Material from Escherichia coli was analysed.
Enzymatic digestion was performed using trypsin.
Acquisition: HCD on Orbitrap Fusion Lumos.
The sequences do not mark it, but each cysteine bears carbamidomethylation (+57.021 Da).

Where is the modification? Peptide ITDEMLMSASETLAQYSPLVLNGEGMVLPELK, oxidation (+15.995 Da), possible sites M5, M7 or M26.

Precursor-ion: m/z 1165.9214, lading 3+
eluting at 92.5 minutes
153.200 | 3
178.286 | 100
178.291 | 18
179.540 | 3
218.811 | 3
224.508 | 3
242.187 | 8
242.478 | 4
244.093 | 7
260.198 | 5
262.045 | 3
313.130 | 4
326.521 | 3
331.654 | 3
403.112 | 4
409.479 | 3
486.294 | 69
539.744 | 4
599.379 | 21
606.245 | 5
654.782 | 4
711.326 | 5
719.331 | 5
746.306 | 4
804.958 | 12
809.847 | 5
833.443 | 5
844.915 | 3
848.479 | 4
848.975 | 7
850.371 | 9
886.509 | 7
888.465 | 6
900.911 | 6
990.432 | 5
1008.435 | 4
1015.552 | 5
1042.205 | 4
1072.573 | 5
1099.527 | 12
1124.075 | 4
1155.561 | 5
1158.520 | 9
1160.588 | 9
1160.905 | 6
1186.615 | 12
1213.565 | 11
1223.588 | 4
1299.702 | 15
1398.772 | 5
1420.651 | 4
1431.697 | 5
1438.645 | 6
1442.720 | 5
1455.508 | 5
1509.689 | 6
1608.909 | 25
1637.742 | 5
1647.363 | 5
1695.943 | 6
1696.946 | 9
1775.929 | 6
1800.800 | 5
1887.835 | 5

The peptide is ITDEM[+15.9949]LMSASETLAQYSPLVLNGEGMVLPELK; the site is M5. Looking at b5 at 606.245 and b6 at 719.331, the match is with M5, not with M7. For y11 at 1186.615, y12 at 1299.702 and y15 at 1608.909, M5 gives a match and placement on M26 gives none.

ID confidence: firm, 99%
Fragment ions: 260.198 [y2] | 486.294 [y4] | 599.379 [y5] | 886.509 [y8] | 1015.552 [y9] | 1072.573 [y10] | 1186.615 [y11] | 1299.702 [y12] | 1398.772 [y13] | 1608.909 [y15] | 804.958 [y15²⁺] | 1695.943 [y16] | 848.479 [y16²⁺] | 606.245 [b5] | 719.331 [b6] | 850.371 [b7] | 1008.435 [b9] | 1438.645 [b13] | 1509.689 [b14] | 1637.742 [b15] | 1800.800 [b16] | 1887.835 [b17] | 242.187 [y2-H2O] | 990.432 [b9-H2O] | 244.093 [internal-GEG] | 848.975 [y16²⁺ M+1] | 1696.946 [y16 M+1]